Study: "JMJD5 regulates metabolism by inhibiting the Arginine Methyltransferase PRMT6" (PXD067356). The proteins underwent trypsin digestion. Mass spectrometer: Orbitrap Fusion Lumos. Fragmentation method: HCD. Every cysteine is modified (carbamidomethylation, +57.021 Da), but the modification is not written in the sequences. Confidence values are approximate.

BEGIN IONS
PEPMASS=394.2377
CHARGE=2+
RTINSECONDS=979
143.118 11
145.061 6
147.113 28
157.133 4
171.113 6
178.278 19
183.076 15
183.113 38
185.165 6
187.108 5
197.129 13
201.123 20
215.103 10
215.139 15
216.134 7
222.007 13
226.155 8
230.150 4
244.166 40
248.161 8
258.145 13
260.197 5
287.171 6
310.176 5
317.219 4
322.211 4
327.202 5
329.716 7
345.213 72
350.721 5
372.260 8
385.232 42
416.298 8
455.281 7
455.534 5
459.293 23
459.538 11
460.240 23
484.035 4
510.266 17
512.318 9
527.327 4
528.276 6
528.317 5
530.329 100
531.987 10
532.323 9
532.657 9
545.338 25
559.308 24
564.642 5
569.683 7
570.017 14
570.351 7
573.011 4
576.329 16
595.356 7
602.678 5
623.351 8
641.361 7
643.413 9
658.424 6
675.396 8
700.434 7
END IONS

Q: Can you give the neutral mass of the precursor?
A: Applying (m/z − 1.00728) × 2 yields 786.461 Da.

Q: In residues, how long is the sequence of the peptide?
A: Peptide length = 8 residues.

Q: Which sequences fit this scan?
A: SGIASKPK
Estimated confidence: 0.99

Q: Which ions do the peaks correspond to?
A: [(145.061, "b2"), (147.113, "y1"), (226.155, "y2-18"), (230.150, "y4^2"), (244.166, "y2"), (258.145, "b3"), (287.171, "internal ASK"), (322.211, "y6^2"), (350.721, "y7^2"), (372.260, "y3"), (385.232, "p-18^2"), (459.293, "y4"), (512.318, "y5-18"), (530.329, "y5"), (623.351, "b7-18"), (641.361, "b7"), (643.413, "y6"), (700.434, "y7")]

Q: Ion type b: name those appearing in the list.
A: b2, b3 and b7.

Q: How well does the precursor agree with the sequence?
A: That is an error of +1.1 ppm, since the calculated m/z is 394.2373.

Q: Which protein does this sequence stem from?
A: Disks large-associated protein 5 (DLGAP5, Q15398, Homo sapiens), residues 556 to 563.

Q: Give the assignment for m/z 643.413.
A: The ion y6 gives the peak at m/z 643.413; it corresponds to the last 6 residues (IASKPK), charge 1+.